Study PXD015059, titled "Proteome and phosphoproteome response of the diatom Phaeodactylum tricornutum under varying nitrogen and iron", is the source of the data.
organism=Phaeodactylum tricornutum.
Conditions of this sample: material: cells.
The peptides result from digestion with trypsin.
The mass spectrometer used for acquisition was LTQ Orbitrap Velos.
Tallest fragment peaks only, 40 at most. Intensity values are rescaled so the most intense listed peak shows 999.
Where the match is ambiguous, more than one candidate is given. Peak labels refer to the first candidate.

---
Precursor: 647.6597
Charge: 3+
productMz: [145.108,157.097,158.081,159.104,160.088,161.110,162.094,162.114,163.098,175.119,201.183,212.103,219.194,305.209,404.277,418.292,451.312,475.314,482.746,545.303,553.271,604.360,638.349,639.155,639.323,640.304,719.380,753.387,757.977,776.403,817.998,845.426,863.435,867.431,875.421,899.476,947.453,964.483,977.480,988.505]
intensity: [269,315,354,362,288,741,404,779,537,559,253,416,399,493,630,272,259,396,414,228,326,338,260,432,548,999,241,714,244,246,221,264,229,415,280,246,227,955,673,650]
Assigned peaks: y1 (175.12), y4 (553.27), y5 (640.30), y6 (753.39), y7 (867.43), y8 (964.48), y8++ (482.75), b1 (404.28), b2 (475.31), b3 (604.36), b4 (719.38), b5 (776.40), b6 (863.44), b7 (977.48), y8-NH3 (947.45), b6-H2O (845.43), internal-NP (212.10), tag ion (305.21)
Top candidate: (itraq8)-VAEDGSNPNLSSYQR [0.99]
Modified residues: an iTRAQ 8-plex tag on the N-terminus
Chemical formula: C74[13C]7H129N24[15N]O30
Monoisotopic mass: 1939.9542 Da
Error: +1.6 ppm
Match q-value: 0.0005
From protein: AP-2 complex subunit alpha (AP1alpha, B7FY75)
Position in protein: 74-88
Neutral mass: 1939.957 Da